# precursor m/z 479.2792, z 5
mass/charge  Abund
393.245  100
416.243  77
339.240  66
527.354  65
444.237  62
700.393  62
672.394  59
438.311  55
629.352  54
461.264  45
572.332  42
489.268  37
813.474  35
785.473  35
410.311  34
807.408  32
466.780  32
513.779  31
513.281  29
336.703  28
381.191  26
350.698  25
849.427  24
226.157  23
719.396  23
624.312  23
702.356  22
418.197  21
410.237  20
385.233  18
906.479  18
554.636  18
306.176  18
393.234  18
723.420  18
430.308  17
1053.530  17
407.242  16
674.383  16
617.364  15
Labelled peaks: y4+ = 430.308, y5+ = 527.354, b3+ = 444.237, b4+ = 572.332, b5+ = 629.352, b6+ = 700.393, b6++ = 350.698, b7+ = 813.474, b7++ = 407.242, b5-H2O++ = 306.176, a3+ = 416.243, a6+ = 672.394, PKL internal = 339.240, SKDS internal = 418.197, VPKL internal = 438.311
What it could be:
1. RTWKGAIFGGFKSKDSVPKLVA (90%)
PTMs: none
Chemical formula: C112H178N30O28
Calculated monoisotopic mass: 2391.3427 Da
Intensity explained: 49%
Bond coverage: 7 of 21
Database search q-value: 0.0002
Taxon: Mus musculus

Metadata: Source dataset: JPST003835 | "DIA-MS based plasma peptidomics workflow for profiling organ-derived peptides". Taxonomy: Mus musculus. These peptides were analyzed without prior protease digestion. Note that the instrument was timsTOF HT.